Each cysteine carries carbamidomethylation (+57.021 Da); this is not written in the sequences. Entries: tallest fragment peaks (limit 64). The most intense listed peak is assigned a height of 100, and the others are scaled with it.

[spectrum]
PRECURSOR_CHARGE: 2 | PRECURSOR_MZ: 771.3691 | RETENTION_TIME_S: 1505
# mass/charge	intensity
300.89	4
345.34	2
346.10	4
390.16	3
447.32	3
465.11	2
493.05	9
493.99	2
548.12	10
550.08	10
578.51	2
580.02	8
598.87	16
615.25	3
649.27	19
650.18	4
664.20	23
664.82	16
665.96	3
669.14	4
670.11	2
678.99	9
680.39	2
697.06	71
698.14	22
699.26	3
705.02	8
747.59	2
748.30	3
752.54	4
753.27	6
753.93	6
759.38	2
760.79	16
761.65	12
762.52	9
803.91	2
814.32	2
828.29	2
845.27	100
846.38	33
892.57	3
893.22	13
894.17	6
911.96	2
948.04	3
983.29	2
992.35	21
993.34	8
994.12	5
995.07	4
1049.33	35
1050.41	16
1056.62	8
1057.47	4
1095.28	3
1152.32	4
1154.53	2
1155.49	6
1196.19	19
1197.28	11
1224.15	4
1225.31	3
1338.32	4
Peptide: DVMFGFPVTTENGK [near certain, 99%]
Calculated monoisotopic mass: 1540.7232 Da; Bonds covered: 10 of 13; Protein match: Malate dehydrogenase (mdh, B2U705); Protein positions: 280-293; Neutral mass: 1540.724 Da; Order taken from the database: D1-V2, E11-N12, G13-K14
Peak assignments:
548.12  y5
649.27  y6
748.30  y7
845.27  y8
992.35  y9
1049.33  y10
598.87  y11^2
664.20  y12^2
346.10  b3
493.05  b4
550.08  b5
697.06  b6
893.22  b8
1095.28  b10
1338.32  b12
828.29  y8-17
465.11  a4
669.14  a6
493.99  b4+i
650.18  y6+i
698.14  b6+i
846.38  y8+i
894.17  b8+i
993.34  y9+i
1050.41  y10+i

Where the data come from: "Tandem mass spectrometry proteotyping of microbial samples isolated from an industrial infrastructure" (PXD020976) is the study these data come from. The digesting enzyme was trypsin. Mass spectrometer used: LTQ Orbitrap. Fragments were measured at unit resolution, so match them within 0.5 m/z.